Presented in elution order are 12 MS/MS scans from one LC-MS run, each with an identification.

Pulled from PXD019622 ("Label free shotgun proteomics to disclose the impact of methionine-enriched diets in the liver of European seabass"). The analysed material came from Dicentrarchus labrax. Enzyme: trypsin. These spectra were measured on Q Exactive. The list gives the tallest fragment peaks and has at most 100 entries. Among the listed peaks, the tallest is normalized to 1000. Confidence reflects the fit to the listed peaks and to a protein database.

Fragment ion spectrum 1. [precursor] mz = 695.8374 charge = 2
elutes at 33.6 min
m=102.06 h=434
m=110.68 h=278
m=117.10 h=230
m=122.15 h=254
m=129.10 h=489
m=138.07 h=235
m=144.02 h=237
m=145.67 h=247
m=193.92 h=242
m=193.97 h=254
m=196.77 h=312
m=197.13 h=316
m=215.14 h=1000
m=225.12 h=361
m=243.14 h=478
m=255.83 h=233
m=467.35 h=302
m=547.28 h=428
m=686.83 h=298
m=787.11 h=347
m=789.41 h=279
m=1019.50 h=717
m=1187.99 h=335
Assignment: ELETELEDERK 0.90
Backbone bonds with an ion: 4 of 10
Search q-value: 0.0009
Fragment matches: 102.06 a1, 129.10 y1-H2O, 215.14 a2, 225.12 b2-H2O, 243.14 b2, 547.28 y4, 686.83 p-H2O(2+), 789.41 y6, 1019.50 y8

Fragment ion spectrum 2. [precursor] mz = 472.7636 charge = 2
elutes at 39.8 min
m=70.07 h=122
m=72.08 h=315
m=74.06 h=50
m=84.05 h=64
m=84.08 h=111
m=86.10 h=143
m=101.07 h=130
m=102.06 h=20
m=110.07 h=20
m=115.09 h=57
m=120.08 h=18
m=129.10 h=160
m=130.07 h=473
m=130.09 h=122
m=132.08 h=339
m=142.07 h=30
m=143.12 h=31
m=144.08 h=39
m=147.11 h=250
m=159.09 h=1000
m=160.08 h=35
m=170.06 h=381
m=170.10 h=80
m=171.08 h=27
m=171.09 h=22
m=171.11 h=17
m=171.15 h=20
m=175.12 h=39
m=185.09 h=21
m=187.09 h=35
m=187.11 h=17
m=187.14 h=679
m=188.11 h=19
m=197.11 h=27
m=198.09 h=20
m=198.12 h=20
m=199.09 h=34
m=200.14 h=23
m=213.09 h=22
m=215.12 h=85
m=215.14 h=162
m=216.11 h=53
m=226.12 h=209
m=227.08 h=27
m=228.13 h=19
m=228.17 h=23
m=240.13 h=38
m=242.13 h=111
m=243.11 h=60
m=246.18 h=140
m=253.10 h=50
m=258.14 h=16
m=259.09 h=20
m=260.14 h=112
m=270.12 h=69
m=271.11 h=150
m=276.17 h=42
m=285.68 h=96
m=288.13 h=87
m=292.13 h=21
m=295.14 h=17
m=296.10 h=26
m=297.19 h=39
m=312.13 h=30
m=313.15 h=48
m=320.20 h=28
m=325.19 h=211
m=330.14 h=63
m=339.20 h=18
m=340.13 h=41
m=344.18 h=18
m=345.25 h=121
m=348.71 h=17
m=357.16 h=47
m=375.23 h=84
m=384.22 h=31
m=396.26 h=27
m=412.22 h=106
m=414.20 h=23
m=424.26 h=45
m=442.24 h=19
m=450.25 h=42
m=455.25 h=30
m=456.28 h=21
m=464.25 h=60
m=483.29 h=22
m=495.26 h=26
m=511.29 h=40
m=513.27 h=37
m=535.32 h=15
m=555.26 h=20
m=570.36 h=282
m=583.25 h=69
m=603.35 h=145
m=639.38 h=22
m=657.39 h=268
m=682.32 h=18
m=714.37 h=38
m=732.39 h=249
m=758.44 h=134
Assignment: WTSPQVVK 0.99
Backbone bonds with an ion: 6 of 7
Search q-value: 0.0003
Fragment matches: 70.07 immonium P, 72.08 immonium V, 74.06 immonium T, 84.05 immonium Q-NH3, 84.08 immonium K-NH3, 101.07 immonium Q, 129.10 y1-H2O, 130.09 y1-NH3, 147.11 y1, 159.09 immonium W, 228.17 y2-H2O, 246.18 y2, 260.14 a2, 270.12 b2-H2O, 285.68 y5(2+), 288.13 b2, 295.14 SPQ-H2O internal, 313.15 SPQ internal, 320.20 y6-H2O(2+), 325.19 PQV internal, 345.25 y3, 357.16 b3-H2O, 412.22 SPQV internal, 414.20 TSPQ internal, 424.26 PQVV internal, 456.28 y4-NH3, 464.25 p-NH3(2+), 570.36 y5, 583.25 b5-NH3, 639.38 y6-H2O, 657.39 y6, 682.32 b6-NH3, 758.44 y7

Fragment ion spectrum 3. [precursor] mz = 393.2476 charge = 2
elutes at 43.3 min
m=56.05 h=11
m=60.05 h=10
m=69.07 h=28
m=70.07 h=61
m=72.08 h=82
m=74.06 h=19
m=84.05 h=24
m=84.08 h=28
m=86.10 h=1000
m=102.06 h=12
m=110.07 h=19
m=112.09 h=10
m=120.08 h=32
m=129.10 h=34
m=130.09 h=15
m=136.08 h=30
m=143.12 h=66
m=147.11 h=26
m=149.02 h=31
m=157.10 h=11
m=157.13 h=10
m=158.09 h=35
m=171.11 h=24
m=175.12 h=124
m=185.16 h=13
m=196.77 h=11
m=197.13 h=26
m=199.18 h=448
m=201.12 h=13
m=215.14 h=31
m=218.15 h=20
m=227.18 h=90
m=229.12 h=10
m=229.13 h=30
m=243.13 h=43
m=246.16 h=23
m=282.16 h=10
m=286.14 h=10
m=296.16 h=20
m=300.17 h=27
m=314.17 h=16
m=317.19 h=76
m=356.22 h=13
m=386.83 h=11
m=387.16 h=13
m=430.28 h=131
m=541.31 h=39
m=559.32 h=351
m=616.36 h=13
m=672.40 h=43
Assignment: LIEIAAR 0.99
Backbone bonds with an ion: 6 of 6
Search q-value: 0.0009
Fragment matches: 84.05 immonium E-H2O, 86.10 immonium L/I, 102.06 immonium E, 112.09 immonium R-NH3, 158.09 y1-NH3, 175.12 y1, 199.18 a2, 215.14 IE-CO internal, 227.18 b2, 229.13 y2-NH3, 243.13 IE internal, 246.16 y2, 296.16 EIA-H2O internal, 300.17 y3-NH3, 314.17 EIA internal, 317.19 y3, 356.22 b3, 430.28 y4, 541.31 y5-H2O, 559.32 y5, 672.40 y6

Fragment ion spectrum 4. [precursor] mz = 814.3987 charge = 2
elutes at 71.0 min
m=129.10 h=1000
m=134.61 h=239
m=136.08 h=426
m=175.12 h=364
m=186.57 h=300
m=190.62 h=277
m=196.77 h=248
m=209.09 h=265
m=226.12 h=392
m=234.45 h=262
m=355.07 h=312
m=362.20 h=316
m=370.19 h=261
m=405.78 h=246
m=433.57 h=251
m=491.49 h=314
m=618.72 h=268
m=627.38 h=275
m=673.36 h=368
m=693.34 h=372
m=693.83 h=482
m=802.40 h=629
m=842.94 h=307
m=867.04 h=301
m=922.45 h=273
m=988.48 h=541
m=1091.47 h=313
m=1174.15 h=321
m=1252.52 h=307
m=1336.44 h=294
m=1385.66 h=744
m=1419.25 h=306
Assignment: KNPGGWWEGELQAR 0.90
Backbone bonds with an ion: 5 of 13
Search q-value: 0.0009
Fragment matches: 175.12 y1, 226.12 b2-NH3, 673.36 y6, 693.34 y12(2+), 802.40 y7, 988.48 y8, 1385.66 y12

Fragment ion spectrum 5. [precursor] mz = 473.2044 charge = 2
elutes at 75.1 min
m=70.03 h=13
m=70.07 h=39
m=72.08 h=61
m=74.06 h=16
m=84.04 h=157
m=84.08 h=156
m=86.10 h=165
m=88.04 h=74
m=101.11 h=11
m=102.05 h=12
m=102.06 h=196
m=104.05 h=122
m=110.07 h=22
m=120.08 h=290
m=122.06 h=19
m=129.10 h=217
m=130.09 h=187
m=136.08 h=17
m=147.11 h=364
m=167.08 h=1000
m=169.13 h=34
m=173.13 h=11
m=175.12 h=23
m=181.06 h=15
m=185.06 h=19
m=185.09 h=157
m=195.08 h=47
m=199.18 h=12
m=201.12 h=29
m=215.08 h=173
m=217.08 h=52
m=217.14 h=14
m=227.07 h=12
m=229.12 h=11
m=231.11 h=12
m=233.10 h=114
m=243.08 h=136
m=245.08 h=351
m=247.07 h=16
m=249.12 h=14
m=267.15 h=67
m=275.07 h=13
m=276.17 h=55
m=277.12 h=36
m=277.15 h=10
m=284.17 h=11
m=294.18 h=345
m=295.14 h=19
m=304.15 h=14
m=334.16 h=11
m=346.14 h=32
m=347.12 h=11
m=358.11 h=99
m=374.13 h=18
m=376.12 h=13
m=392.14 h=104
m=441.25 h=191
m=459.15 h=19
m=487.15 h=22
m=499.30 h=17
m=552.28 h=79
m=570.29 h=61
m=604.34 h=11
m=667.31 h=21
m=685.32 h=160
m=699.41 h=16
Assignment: EMDEFFK 0.99
Backbone bonds with an ion: 5 of 6
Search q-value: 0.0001
Fragment matches: 84.04 immonium E-H2O, 84.08 immonium K-NH3, 88.04 immonium D, 101.11 immonium K, 102.06 a1, 104.05 immonium M, 120.08 immonium F, 129.10 y1-H2O, 130.09 y1-NH3, 147.11 y1, 217.08 DE-CO internal, 227.07 DE-H2O internal, 233.10 a2, 243.08 b2-H2O, 245.08 DE internal, 247.07 MD internal, 249.12 EF-CO internal, 267.15 FF-CO internal, 276.17 y2-H2O, 277.12 EF internal, 277.15 y2-NH3, 294.18 y2, 295.14 FF internal, 334.16 y5-H2O(2+), 358.11 b3-H2O, 374.13 DEF-H2O internal, 376.12 b3, 392.14 DEF internal, 441.25 y3, 487.15 b4-H2O, 552.28 y4-H2O, 570.29 y4, 667.31 y5-H2O, 685.32 y5

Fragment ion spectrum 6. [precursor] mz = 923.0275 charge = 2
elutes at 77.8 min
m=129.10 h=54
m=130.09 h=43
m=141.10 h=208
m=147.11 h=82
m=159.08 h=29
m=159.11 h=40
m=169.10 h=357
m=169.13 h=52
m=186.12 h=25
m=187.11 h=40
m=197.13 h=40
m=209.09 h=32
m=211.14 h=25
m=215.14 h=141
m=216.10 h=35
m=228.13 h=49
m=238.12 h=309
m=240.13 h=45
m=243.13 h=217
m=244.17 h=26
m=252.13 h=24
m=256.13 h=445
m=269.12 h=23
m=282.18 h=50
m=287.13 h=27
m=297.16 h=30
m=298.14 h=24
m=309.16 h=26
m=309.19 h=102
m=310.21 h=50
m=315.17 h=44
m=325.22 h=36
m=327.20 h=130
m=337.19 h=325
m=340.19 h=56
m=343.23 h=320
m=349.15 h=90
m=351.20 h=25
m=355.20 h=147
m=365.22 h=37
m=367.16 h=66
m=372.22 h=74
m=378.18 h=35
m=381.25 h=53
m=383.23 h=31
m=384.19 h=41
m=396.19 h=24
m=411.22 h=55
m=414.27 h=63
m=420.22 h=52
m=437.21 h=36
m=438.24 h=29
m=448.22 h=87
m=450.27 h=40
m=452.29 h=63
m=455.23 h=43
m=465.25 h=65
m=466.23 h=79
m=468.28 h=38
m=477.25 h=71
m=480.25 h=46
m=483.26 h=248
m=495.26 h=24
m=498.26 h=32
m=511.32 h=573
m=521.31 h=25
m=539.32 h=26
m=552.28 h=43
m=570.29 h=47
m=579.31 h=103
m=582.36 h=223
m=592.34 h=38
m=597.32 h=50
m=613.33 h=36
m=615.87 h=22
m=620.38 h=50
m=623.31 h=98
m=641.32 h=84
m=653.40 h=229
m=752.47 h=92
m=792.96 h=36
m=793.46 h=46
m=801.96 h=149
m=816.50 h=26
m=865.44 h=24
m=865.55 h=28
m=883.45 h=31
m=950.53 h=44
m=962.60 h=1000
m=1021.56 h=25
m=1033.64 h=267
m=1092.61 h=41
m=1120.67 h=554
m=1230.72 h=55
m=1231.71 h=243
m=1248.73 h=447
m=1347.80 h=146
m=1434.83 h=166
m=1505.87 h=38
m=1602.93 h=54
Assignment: IEPASVQSAPLVAAPAPVK 0.99
Backbone bonds with an ion: 16 of 18
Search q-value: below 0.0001
Fragment matches: 129.10 y1-H2O, 130.09 y1-NH3, 141.10 PA-CO internal, 147.11 y1, 159.08 AS internal, 159.11 SV-CO internal, 169.10 PA internal, 169.13 PV-CO internal, 187.11 SV internal, 197.13 PV internal, 211.14 PL internal, 215.14 a2, 216.10 QS internal, 228.13 VQ internal, 238.12 PAS-H2O internal, 240.13 AAP internal, 243.13 b2, 256.13 PAS internal, 269.12 QSA-H2O internal, 282.18 APL internal, 287.13 QSA internal, 297.16 SVQ-H2O internal, 298.14 EPA internal, 310.21 PLV internal, 315.17 SVQ internal, 325.22 y3-H2O, 337.19 APAP internal, 340.19 b3, 343.23 y3, 355.20 PASV internal, 365.22 PAPV internal, 381.25 APLV internal, 383.23 a4, 384.19 QSAP internal, 411.22 b4, 414.27 y4, 452.29 PLVAA internal, 480.25 b5-H2O, 483.26 PASVQ internal, 498.26 b5, 511.32 y5, 570.29 PASVQS internal, 579.31 b6-H2O, 582.36 y6, 597.32 b6, 615.87 y13-H2O(2+), 653.40 y7, 752.47 y8, 792.96 y17-H2O(2+), 793.46 y17-NH3(2+), 801.96 y17(2+), 865.44 b9-H2O, 865.55 y9, 883.45 b9, 962.60 y10, 1033.64 y11, 1120.67 y12, 1230.72 y13-H2O, 1231.71 y13-NH3, 1248.73 y13, 1347.80 y14, 1434.83 y15, 1505.87 y16, 1602.93 y17

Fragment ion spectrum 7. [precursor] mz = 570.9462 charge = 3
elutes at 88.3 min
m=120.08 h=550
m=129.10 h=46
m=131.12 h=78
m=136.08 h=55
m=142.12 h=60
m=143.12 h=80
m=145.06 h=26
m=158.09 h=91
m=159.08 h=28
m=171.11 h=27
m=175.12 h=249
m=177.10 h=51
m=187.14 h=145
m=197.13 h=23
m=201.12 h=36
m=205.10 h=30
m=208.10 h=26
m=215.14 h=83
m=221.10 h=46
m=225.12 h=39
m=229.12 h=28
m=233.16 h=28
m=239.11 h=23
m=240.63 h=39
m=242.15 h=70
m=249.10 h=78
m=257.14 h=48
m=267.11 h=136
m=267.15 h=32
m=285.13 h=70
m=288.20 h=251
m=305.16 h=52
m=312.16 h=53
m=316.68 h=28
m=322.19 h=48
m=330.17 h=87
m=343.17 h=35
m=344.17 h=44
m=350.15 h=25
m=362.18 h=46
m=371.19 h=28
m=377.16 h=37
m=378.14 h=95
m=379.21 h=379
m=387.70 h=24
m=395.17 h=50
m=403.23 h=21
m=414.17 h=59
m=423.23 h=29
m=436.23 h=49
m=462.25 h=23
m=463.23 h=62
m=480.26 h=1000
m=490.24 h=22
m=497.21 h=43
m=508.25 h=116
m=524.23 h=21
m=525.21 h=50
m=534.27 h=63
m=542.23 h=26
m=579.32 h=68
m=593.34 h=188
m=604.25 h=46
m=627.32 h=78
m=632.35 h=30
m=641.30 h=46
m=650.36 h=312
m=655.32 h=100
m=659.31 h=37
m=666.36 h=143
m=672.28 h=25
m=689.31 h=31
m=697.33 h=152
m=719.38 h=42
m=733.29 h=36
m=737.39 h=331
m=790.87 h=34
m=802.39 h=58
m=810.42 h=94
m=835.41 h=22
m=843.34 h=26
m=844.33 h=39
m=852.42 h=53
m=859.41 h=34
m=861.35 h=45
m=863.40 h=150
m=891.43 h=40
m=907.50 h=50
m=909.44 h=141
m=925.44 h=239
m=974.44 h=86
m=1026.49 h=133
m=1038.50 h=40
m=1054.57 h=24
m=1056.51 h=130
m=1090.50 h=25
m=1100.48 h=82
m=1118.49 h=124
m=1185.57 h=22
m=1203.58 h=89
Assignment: IQEHFFGDSGLTGFR 0.99
Backbone bonds with an ion: 13 of 14
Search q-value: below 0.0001
Fragment matches: 120.08 immonium F, 143.12 GL-CO internal, 145.06 SG internal, 158.09 y1-NH3, 159.08 TG internal, 171.11 GL internal, 175.12 y1, 177.10 FG-CO internal, 187.14 LT-CO internal, 197.13 LT-H2O internal, 205.10 FG internal, 215.14 LT internal, 225.12 b2-NH3, 239.11 EH-CO internal, 240.63 y4(2+), 242.15 b2, 249.10 EH-H2O internal, 257.14 HF-CO internal, 267.11 EH internal, 285.13 HF internal, 305.16 y2-NH3, 316.68 y6-H2O(2+), 322.19 y2, 362.18 y3-NH3, 371.19 b3, 377.16 QEH-H2O internal, 379.21 y3, 395.17 QEH internal, 462.25 y4-H2O, 463.23 y4-NH3, 480.26 y4, 490.24 b4-H2O, 508.25 b4, 542.23 QEHF internal, 593.34 y5, 627.32 a5, 632.35 y6-H2O, 650.36 y6, 655.32 b5, 719.38 y7-H2O, 737.39 y7, 802.39 b6, 852.42 y8, 859.41 b7, 891.43 y9-H2O, 909.44 y9, 974.44 b8, 1038.50 y10-H2O, 1056.51 y10, 1090.50 a10, 1100.48 b10-H2O, 1118.49 b10, 1185.57 y11-H2O, 1203.58 y11

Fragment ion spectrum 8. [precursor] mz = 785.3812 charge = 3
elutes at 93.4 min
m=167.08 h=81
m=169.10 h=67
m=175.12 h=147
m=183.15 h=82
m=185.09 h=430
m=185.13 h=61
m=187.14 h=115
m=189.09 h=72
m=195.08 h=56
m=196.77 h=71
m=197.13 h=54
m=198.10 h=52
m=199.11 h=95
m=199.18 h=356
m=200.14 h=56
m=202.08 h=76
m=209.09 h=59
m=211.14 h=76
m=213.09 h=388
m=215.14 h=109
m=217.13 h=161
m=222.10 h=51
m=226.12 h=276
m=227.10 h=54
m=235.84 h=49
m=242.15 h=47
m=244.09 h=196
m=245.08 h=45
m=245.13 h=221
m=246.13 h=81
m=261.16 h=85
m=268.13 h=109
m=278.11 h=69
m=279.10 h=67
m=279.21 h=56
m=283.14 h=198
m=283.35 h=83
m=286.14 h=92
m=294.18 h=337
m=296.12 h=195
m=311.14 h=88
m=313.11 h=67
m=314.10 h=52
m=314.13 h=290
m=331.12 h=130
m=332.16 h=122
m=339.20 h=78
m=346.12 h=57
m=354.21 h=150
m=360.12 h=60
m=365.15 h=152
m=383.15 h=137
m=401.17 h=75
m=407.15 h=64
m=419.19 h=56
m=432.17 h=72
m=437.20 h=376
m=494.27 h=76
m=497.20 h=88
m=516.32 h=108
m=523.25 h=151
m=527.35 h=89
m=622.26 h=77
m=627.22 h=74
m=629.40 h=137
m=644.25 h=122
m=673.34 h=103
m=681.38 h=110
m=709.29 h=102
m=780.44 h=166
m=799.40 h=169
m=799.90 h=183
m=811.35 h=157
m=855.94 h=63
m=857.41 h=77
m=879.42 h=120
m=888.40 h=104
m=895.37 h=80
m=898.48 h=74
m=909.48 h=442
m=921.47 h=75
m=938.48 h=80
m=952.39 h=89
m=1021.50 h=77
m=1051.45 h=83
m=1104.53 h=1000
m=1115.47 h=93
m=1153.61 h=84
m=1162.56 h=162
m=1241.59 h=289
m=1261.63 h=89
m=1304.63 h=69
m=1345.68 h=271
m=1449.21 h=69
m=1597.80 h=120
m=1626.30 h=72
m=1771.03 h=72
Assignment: DPTSNEITAAIHPQLQDNDFK 0.99
Backbone bonds with an ion: 10 of 20
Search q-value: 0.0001
Fragment matches: 185.09 a2, 195.08 b2-H2O, 213.09 b2, 286.14 a3, 294.18 y2, 296.12 b3-H2O, 313.11 SNE-H2O internal, 314.13 b3, 331.12 SNE internal, 339.20 PQL internal, 383.15 b4-H2O, 401.17 b4, 432.17 TSNE internal, 497.20 b5-H2O, 523.25 y4, 627.22 b6-NH3, 644.25 b6, 799.40 y14(2+), 799.90 y14(2+) isotope, 855.94 y15(2+), 879.42 y7, 1104.53 y9, 1241.59 y10, 1597.80 y14

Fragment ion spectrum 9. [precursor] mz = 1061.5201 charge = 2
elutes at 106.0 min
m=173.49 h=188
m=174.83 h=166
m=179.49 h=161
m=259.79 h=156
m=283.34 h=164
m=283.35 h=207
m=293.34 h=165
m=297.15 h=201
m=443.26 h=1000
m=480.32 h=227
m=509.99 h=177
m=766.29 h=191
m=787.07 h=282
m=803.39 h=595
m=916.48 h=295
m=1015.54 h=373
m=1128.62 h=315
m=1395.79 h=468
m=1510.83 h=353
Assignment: SFC[Carbamidomethyl]SMGGPGLIVIGSSEPAQK 0.90
Backbone bonds with an ion: 6 of 20
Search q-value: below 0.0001
Fragment matches: 297.15 PAQ internal, 443.26 y4, 480.32 PGLIV internal, 803.39 y8, 916.48 y9, 1015.54 y10, 1128.62 y11, 1395.79 y14

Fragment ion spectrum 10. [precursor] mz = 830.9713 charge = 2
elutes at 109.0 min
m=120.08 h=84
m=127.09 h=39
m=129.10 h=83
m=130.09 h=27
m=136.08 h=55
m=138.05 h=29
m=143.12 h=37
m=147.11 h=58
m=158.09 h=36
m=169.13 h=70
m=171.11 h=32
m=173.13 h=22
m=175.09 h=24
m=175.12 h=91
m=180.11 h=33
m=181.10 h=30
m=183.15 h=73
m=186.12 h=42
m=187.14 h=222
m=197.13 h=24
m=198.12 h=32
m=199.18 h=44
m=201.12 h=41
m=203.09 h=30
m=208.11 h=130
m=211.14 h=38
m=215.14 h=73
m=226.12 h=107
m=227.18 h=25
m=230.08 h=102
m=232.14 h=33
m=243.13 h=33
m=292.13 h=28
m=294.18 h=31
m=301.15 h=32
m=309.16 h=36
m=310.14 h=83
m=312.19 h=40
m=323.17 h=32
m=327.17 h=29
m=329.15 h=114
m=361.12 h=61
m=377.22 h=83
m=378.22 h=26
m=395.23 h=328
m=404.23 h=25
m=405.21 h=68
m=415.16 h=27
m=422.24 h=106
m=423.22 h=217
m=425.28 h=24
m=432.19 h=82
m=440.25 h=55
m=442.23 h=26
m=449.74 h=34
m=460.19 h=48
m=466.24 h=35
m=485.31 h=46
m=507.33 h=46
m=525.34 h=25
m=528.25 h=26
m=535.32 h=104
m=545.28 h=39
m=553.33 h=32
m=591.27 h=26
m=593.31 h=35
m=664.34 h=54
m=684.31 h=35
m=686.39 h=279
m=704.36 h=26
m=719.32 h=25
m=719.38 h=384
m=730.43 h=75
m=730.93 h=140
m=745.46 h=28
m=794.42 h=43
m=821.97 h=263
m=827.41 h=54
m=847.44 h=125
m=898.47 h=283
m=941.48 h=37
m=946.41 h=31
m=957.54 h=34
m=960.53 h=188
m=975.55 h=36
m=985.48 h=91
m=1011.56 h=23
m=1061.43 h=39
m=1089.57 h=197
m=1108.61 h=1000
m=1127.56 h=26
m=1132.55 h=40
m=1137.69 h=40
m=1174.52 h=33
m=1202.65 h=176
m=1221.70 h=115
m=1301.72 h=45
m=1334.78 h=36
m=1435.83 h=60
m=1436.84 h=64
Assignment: QPTIIPIPDGNVAIGR 0.99
Backbone bonds with an ion: 9 of 15
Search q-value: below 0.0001
Fragment matches: 143.12 VA-CO internal, 158.09 y1-NH3, 171.11 VA internal, 175.12 y1, 183.15 IP-CO internal, 187.14 TI-CO internal, 197.13 TI-H2O internal, 198.12 a2, 199.18 II-CO internal, 208.11 b2-H2O, 211.14 IP internal, 215.14 TI internal, 226.12 b2, 227.18 II internal, 232.14 y2, 294.18 PTI-H2O internal, 309.16 b3-H2O, 310.14 b3-NH3, 312.19 PTI internal, 327.17 b3, 422.24 b4-H2O, 423.22 b4-NH3, 425.28 PTII internal, 440.25 b4, 449.74 y9(2+), 525.34 a5, 535.32 b5-H2O, 553.33 b5, 686.39 y7, 745.46 b7-H2O, 821.97 p-H2O(2+), 898.47 y9, 957.54 b9-H2O, 975.55 b9, 1011.56 y10, 1108.61 y11, 1221.70 y12, 1334.78 y13, 1435.83 y14, 1436.84 y14 isotope

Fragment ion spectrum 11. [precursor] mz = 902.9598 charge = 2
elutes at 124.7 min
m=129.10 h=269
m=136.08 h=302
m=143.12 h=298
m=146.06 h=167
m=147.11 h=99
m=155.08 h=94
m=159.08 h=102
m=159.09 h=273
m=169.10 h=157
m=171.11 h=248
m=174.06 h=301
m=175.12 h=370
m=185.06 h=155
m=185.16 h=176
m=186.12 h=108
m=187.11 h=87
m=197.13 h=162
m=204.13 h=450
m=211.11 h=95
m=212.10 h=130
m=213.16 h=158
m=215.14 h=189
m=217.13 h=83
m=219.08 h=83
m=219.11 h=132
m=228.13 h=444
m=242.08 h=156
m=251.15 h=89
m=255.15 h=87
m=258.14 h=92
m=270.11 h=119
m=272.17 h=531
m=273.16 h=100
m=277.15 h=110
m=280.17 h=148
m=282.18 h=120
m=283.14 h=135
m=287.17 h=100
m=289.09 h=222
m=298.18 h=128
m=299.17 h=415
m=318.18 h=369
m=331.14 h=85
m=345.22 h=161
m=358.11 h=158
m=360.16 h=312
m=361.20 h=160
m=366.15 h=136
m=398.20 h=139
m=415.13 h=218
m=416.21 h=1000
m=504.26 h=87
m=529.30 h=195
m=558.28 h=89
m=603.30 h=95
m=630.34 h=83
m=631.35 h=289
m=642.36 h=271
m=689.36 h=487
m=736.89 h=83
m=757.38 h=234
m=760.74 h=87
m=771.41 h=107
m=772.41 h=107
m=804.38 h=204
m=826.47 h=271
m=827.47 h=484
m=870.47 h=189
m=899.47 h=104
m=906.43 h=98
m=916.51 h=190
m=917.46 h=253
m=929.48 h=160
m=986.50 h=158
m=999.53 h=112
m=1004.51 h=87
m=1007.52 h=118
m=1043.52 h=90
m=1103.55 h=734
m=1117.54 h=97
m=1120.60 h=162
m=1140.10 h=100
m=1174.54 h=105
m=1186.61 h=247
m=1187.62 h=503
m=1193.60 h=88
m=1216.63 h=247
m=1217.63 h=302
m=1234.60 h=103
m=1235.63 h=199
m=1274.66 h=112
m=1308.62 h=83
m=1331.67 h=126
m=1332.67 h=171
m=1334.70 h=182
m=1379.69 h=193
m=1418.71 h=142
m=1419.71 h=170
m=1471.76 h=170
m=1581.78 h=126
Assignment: GIFASGSPFDPVTLPDGK 0.90
Backbone bonds with an ion: 8 of 17
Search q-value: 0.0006
Fragment matches: 129.10 y1-H2O, 143.12 a2, 147.11 y1, 171.11 b2, 186.12 y2-H2O, 187.11 y2-NH3, 204.13 y2, 318.18 b3, 398.20 y4-H2O, 416.21 y4, 529.30 y5, 630.34 y6, 826.47 y8

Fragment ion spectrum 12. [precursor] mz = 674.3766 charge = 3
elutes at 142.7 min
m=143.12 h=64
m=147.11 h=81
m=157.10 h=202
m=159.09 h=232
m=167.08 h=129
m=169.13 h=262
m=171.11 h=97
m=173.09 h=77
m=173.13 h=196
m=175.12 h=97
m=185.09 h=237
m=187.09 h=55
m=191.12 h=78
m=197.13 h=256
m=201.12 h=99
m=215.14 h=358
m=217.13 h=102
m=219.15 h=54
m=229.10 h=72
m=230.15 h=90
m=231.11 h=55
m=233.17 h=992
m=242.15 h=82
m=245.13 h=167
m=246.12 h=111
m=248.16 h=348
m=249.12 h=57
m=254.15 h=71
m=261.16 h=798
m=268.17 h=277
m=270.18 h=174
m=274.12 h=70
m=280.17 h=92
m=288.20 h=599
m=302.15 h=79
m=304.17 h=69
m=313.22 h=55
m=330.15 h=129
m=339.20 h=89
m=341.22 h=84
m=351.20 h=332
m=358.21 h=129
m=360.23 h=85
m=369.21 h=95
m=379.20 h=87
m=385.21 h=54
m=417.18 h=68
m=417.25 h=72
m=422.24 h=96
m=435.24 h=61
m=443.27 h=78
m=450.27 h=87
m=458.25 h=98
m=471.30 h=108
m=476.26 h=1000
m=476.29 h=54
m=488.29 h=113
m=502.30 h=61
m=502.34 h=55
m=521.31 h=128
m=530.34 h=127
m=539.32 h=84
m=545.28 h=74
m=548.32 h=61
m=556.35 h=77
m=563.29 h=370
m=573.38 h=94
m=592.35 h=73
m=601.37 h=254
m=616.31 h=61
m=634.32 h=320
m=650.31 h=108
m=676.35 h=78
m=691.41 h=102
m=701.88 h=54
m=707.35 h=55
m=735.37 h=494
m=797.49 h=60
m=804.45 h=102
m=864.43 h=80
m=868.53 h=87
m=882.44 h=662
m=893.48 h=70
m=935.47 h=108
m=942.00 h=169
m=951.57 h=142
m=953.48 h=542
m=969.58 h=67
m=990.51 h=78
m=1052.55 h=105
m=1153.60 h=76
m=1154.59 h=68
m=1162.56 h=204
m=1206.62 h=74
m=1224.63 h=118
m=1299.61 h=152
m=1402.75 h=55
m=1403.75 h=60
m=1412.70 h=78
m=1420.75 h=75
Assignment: LFVGLAPVATVAFTASPMTK 0.99
Backbone bonds with an ion: 17 of 19
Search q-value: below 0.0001
Fragment matches: 143.12 GL-CO internal, 147.11 y1, 157.10 VG internal, 167.08 SP-H2O internal, 169.13 PV-CO internal, 171.11 GL internal, 173.09 AT internal, 173.13 TV-CO internal, 185.09 SP internal, 197.13 PV internal, 201.12 TV internal, 229.10 PM internal, 230.15 y2-H2O, 231.11 FT-H2O internal, 233.17 a2, 242.15 GLA internal, 248.16 y2, 249.12 FT internal, 261.16 b2, 268.17 APV internal, 270.18 VGL internal, 304.17 FVG internal, 330.15 PMT internal, 339.20 GLAP internal, 341.22 VGLA internal, 360.23 b3, 369.21 PVAT internal, 379.20 y3, 417.18 SPMT internal, 417.25 b4, 458.25 y4-H2O, 476.26 y4, 502.34 a5, 530.34 b5, 539.32 PVATVA internal, 545.28 y5-H2O, 563.29 y5, 573.38 a6, 601.37 b6, 616.31 y6-H2O, 634.32 y6, 701.88 y14-H2O(2+), 735.37 y7, 797.49 b8, 864.43 y8-H2O, 868.53 b9, 882.44 y8, 935.47 y9-H2O, 951.57 b10-H2O, 953.48 y9, 969.58 b10, 1052.55 y10, 1153.60 y11, 1206.62 y12-H2O, 1224.63 y12, 1402.75 y14-H2O, 1403.75 y14-H2O isotope, 1420.75 y14